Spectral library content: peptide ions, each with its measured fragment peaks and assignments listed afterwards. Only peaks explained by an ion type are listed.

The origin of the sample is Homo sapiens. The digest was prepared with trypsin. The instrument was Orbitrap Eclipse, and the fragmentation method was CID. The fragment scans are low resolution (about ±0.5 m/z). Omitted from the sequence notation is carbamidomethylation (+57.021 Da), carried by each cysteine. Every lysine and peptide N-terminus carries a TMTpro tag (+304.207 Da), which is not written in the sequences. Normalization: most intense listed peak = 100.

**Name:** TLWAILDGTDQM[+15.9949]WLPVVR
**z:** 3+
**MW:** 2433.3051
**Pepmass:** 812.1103
# mz	Rel. Int.	annotation
470.25	75.3	y4
471.27	18.5	y4 iso1
580.33	5.4	y9^2
583.37	10.7	y5
584.38	3.7	y5 iso1
705.41	3.8	b3
758.43	7.6	b4-H2O
769.38	5.2	y6
776.47	6.7	b4
833.58	31.2	b12^2
889.53	10.5	b5
890.63	5.4	b5 iso1
926.67	45.9	b13^2
974.13	15.3	b14-H2O^2
983.18	100.0	b14^2
1002.59	7.7	b6
1003.56	3.6	b6 iso1
1117.58	5.8	b7
1118.59	2.8	b7 iso1
1130.78	10.8	b17^2
Posterior probability: 99%

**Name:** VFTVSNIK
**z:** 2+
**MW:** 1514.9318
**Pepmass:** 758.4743
# mz	Rel. Int.	annotation
376.30	21.0	a1
404.32	100.0	b1
451.33	59.5	y1
551.32	32.9	b2
564.38	25.5	y2
634.38	10.4	b3-H2O
652.40	32.8	b3
678.41	27.4	y3
679.55	9.5	y3 iso1
765.48	20.3	y4
838.53	21.6	b5
864.54	26.1	y5
952.58	39.0	b6
965.59	34.1	y6
1065.63	55.7	b7
1066.60	12.2	b7 iso1
1112.68	95.2	y7
1113.62	25.9	y7 iso1
Posterior probability: 99%

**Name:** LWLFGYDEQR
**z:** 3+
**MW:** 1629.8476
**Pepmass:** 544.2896
# mz	Rel. Int.	annotation
303.19	9.1	y2
355.66	7.9	y5^2
359.32	18.3	b3^2
384.27	17.8	y6^2
418.31	4.3	b1
457.83	90.8	y7^2
461.37	61.8	b5^2
514.57	11.7	y8^2
604.38	20.8	b2
605.37	3.9	b2 iso1
710.33	30.1	y5
711.39	7.3	y5 iso1
717.48	100.0	b3
718.49	23.4	b3 iso1
767.31	82.0	y6
768.30	19.6	y6 iso1
864.52	17.5	b4
865.53	5.2	b4 iso1
914.42	21.2	y7
915.36	5.7	y7 iso1
921.55	19.5	b5
922.51	5.9	b5 iso1
Posterior probability: 99%